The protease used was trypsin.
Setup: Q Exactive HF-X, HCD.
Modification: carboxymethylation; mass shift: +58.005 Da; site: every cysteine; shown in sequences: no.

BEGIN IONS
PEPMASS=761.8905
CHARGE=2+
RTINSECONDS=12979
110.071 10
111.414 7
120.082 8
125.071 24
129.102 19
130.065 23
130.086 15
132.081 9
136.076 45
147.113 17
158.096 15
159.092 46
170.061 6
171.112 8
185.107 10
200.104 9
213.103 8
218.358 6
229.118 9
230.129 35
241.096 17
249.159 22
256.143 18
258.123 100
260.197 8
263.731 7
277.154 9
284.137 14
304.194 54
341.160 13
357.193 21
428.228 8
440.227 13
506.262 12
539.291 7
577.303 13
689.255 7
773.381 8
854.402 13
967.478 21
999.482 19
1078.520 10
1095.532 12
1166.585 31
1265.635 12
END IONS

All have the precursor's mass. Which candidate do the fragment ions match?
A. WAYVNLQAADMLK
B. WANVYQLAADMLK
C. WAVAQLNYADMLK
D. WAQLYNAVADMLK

Result: C, WAVAQLNYADMLK. b and y ion matches: 6 for A, 6 for B, 12 for C and 6 for D.

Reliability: very strong
Explained peaks: y1-H2O 129.102, y1-NH3 130.086, immonium Y 136.076, y1 147.113, immonium W 159.092, int. AV 171.112, int. AQ 200.104, a2 230.129, b2 258.123, y2 260.197, b3 357.193, b4 428.228, y4 506.262, y5 577.303, y7 854.402, y8 967.478, y9-NH3 1078.520, y9 1095.532, y10 1166.585, y11 1265.635